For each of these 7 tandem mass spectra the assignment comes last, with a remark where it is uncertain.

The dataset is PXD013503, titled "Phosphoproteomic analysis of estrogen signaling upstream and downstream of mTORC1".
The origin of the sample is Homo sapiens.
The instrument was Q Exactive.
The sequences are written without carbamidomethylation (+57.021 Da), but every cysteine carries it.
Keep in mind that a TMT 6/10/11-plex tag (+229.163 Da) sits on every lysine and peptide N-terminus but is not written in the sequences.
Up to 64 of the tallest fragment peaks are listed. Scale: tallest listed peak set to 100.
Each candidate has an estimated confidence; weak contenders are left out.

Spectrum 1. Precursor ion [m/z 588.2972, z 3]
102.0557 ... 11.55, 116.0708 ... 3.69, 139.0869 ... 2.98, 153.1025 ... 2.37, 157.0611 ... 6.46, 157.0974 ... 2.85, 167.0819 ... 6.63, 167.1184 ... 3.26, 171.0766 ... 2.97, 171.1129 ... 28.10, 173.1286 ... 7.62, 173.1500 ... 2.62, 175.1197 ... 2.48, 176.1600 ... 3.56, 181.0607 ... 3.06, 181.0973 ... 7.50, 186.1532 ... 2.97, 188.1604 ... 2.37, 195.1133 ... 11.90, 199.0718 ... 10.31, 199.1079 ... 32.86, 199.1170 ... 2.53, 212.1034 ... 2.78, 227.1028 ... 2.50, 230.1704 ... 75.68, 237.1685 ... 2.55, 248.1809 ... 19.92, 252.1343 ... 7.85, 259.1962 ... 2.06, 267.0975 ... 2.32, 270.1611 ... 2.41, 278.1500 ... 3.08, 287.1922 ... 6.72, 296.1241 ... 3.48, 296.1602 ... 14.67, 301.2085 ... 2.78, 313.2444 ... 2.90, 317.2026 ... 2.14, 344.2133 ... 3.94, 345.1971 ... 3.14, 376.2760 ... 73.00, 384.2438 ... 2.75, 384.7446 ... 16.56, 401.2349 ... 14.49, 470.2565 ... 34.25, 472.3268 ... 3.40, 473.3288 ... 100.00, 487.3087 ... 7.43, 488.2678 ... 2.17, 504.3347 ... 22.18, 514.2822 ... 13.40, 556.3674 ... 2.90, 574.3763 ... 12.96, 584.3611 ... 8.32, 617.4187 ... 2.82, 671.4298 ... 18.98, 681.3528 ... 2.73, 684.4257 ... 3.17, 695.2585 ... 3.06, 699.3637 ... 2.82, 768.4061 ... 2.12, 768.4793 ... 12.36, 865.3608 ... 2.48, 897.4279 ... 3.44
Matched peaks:
376.28: y1 +K
473.33: y2 +P
237.17: y2^2
574.38: y3 +T
671.43: y4 +P
768.48: y5 +P
384.74: y5^2
287.19: b1 +G
401.23: b2 +N
488.27: b3 +S
699.36: b5 +PN
556.37: y3-H2O
470.26: b3-H2O
681.35: b5-H2O
897.43: b7-H3PO4
259.20: a1
167.12: int. PP-CO
171.11: int. PT-CO
181.10: int. PT-H2O
195.11: int. PP
199.11: int. PT
212.10: int. PN
227.10: int. EP
278.15: int. PPT-H2O
296.16: int. PPT
102.06: immonium E
230.17: tag ion
Match: GNSPNS(+79.97)EPPTPK
How sure: likely
Other candidates: GNS(+79.97)PNSEPPTPK (long shot)
Localization is not certain.

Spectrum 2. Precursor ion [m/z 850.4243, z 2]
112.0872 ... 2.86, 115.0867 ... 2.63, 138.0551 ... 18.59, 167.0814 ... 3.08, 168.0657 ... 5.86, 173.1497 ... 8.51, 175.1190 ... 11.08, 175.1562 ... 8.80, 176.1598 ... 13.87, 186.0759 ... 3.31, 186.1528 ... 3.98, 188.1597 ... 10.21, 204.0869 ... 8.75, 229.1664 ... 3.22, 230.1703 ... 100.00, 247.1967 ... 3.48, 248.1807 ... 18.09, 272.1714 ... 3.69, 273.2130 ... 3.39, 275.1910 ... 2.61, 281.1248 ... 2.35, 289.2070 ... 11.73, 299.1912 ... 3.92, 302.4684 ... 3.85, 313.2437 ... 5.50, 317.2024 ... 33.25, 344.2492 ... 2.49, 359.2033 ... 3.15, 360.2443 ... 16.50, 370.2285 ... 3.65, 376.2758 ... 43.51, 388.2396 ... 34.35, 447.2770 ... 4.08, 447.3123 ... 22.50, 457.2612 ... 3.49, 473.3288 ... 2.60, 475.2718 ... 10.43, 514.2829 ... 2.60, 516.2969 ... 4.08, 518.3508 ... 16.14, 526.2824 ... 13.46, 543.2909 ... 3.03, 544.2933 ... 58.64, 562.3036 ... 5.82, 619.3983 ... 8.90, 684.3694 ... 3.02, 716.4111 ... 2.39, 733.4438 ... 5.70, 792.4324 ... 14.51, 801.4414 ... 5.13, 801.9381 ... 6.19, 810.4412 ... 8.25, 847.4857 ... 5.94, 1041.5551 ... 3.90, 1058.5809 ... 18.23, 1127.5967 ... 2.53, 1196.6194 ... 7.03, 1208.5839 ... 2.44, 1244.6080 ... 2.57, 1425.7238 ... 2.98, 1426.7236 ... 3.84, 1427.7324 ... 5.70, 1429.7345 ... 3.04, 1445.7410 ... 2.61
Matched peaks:
376.28: y1 +K
447.31: y2 +A
518.35: y3 +A
619.40: y4 +T
733.44: y5 +N
847.49: y6 +N
1058.58: y8 +PN
317.20: b1 +S
388.24: b2 +A
475.27: b3 +S
716.41: y5-NH3
1041.56: y8-NH3
1127.60: y9-H3PO4
370.23: b2-H2O
457.26: b3-H2O
544.29: b4-H3PO4
289.21: a1
360.24: a2
447.28: a3
801.44: precursor-H3PO4^2
230.17: tag ion
801.94: precursor-H3PO4^2 13C
Match: SASS(+79.97)PNNNTAAK
How sure: near certain
Elemental formula: C61[13C]8H117N18[15N]2O27P | Calculated mass: 1698.8344 Da | Order not shown by the fragments: P5-N6

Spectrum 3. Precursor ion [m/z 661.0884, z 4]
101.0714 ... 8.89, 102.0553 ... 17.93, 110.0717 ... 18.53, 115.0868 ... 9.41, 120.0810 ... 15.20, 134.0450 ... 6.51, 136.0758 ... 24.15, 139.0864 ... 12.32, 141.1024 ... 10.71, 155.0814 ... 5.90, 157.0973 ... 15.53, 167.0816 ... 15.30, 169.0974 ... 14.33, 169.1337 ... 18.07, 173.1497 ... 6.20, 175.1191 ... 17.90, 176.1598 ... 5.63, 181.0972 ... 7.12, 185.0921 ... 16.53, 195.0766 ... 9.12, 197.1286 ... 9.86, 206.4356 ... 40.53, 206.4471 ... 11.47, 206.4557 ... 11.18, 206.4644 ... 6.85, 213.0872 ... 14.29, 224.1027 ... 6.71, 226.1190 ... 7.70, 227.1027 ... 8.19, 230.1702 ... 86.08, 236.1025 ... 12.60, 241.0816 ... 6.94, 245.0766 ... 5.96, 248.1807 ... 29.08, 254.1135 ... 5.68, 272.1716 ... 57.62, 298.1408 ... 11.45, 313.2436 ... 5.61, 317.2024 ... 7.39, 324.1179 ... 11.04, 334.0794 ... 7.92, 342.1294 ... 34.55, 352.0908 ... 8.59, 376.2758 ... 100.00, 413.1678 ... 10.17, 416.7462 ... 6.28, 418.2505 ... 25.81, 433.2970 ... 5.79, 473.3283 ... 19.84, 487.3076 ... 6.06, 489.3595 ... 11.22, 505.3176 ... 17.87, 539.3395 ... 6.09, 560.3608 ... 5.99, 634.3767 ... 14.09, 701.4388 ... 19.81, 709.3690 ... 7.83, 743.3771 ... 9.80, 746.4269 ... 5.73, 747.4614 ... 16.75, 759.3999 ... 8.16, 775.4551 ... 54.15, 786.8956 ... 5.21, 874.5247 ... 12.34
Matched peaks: -
Match: none found

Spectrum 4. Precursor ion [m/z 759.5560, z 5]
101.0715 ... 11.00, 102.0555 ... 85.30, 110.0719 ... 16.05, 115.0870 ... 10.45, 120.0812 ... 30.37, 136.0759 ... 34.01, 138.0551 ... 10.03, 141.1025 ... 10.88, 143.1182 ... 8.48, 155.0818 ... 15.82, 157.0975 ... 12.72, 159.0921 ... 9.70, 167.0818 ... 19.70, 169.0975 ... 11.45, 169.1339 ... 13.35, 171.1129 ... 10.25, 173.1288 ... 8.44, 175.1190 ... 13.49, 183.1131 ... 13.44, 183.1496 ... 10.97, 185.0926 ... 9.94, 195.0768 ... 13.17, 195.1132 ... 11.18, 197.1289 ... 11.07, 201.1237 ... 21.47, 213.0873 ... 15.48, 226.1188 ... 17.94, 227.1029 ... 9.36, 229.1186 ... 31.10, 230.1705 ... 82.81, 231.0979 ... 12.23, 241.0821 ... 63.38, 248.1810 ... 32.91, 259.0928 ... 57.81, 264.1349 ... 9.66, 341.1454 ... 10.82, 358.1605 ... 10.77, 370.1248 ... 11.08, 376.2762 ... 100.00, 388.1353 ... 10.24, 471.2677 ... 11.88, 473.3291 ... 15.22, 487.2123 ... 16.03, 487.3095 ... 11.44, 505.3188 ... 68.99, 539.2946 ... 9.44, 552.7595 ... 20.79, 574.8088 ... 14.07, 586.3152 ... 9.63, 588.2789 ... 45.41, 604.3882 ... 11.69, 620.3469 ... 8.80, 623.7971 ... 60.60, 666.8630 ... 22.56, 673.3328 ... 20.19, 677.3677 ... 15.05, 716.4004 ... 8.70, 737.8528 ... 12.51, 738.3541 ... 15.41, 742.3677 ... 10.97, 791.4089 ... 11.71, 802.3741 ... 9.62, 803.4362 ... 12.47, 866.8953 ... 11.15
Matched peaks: -
Match: unassigned

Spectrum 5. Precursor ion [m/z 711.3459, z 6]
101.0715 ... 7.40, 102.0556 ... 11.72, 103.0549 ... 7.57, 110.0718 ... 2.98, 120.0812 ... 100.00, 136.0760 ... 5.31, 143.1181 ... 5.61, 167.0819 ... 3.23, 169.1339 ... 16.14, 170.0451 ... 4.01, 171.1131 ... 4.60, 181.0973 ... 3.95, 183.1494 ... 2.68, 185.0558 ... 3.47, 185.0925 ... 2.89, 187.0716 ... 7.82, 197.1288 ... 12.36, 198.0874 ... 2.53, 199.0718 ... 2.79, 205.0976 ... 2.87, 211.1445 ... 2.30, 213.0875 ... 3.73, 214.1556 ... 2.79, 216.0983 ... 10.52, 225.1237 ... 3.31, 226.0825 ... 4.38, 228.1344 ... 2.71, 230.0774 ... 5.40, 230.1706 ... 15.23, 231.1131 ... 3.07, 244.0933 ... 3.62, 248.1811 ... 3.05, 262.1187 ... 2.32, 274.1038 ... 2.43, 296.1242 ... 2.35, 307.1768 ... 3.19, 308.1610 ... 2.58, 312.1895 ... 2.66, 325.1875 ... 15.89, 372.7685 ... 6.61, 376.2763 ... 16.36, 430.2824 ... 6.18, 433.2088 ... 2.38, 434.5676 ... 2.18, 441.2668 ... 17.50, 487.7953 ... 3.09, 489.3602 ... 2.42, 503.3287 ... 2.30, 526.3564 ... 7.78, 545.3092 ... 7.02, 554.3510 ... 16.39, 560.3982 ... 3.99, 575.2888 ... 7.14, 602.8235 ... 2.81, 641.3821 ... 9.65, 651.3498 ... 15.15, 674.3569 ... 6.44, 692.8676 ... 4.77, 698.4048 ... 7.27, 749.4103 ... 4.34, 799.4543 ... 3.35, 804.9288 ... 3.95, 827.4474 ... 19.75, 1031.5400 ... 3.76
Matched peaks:
376.28: y1 +K
372.77: y4^2 +IVR
430.28: y5^2 +D
487.80: y6^2 +D
545.31: y7^2 +D
602.82: y8^2 +D
651.35: y9^2 +P
434.57: y9^3
575.29: y12^3 +QLT(+79.97)
441.27: b2 +PN
554.35: b3 +I
641.38: b4 +S
698.40: b5 +G
827.45: b6 +E
1031.54: b8 +FG
692.87: y10-H3PO4^2
749.41: y11-H3PO4^2
526.36: a3
799.45: a6
143.12: int. GL-CO
169.13: int. PV-CO
171.11: int. GL
185.09: int. PD-CO
187.07: int. GE
197.13: int. PV
198.09: int. SQ-H2O
205.10: int. FG
213.09: int. PD
216.10: int. SQ
226.08: int. NE-H2O
228.13: int. NI
230.08: int. DN
244.09: int. NE
262.12: int. NF
274.10: int. SGE
325.19: int. PVQ
433.21: int. FGLD
101.07: immonium Q
102.06: immonium E
120.08: immonium F
230.17: tag ion
Match: PNISGEFGLDNFDSQFTNEPVQLT(+79.97)PDDDDIVRK with an M+2 precursor
How sure: very likely
Elemental formula: C178[13C]8H285N44[15N]2O66P | Calculated mass: 4260.0306 Da | Order not shown by the fragments: P1-N2, F7-G8, L9-V21, Q22-T24, I30-R32

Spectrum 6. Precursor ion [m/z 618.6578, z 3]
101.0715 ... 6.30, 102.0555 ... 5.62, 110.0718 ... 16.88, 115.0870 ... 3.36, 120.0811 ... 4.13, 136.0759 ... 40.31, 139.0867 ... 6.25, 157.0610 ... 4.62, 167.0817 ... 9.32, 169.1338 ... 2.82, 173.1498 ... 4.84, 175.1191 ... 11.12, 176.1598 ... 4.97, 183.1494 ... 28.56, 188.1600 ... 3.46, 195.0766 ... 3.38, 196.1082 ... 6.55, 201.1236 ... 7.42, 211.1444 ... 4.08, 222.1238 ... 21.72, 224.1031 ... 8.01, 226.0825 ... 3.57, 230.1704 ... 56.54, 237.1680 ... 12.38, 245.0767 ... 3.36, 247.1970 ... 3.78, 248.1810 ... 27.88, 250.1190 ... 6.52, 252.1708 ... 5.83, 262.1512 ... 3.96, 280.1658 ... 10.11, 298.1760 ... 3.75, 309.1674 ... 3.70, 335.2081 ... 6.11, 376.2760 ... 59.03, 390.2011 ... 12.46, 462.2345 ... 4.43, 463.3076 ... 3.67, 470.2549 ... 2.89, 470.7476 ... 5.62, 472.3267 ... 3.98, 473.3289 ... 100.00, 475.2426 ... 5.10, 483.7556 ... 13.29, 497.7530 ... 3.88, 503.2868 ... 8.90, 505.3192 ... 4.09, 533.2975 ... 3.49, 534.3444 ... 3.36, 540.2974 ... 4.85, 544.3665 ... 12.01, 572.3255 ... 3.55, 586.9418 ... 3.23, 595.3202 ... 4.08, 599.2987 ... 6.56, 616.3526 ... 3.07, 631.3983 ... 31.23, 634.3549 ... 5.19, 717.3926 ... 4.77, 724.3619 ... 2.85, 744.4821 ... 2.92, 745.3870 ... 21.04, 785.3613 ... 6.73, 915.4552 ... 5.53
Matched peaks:
376.28: y1 +K
473.33: y2 +P
237.17: y2^2
544.37: y3 +A
631.40: y4 +S
744.48: y5 +I
390.20: b1 +C
503.29: b2 +L
745.39: b4 +NQ
915.46: b6-H3PO4
717.39: a4
280.17: int. PIS-H2O
298.18: int. PIS
101.07: immonium Q
230.17: tag ion
Match: CLNQTS(+79.97)PISAPK
How sure: very likely
Other candidates: CLNQT(+79.97)SPISAPK (long shot)
Localization is not certain.
Elemental formula: C71[13C]8H135N18[15N]2O26PS | Calculated mass: 1852.9524 Da | Order not shown by the fragments: N3-Q4, T5-P7

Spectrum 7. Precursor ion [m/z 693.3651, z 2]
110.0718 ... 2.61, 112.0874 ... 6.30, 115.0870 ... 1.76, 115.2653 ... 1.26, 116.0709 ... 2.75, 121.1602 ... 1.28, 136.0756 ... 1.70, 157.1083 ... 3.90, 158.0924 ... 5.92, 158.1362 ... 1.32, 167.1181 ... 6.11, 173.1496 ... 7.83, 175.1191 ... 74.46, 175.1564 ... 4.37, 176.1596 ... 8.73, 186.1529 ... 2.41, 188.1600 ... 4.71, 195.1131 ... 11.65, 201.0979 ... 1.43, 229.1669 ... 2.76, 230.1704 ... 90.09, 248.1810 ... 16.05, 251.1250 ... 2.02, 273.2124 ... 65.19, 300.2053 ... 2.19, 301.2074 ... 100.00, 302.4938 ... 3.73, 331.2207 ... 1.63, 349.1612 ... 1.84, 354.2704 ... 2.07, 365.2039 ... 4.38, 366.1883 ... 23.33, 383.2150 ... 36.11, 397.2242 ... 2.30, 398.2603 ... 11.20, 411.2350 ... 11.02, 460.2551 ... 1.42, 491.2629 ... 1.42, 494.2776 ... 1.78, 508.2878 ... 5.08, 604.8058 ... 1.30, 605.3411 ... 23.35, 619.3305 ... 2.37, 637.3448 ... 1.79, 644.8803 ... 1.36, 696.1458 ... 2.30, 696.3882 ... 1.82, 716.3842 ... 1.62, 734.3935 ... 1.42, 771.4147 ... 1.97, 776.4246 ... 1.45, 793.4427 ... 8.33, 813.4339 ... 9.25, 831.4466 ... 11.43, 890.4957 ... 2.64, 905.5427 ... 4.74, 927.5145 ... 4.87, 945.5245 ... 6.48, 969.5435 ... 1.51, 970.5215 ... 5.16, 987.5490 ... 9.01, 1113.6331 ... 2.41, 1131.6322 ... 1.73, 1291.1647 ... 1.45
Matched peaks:
175.12: y1 +R
331.22: y2 +R
349.16: y6^2
301.21: b1 +A
398.26: b2 +P
157.11: y1-H2O
158.09: y1-NH3
696.39: y7-H3PO4
793.44: y8-H3PO4
397.22: y8-H3PO4^2
890.50: y9-H3PO4
987.55: y10-H3PO4
494.28: y10-H3PO4^2
1113.63: b10-H3PO4
273.21: a1
167.12: int. PP-CO
195.11: int. PP
460.26: int. PPPPA
491.26: int. PPPAAG
112.09: immonium R-NH3
230.17: tag ion
Match: APPPPAAGS(+79.97)RR
How sure: near certain
Elemental formula: C54[13C]4H98N18[15N]O18P | Calculated mass: 1384.7179 Da | Order not shown by the fragments: A6-S9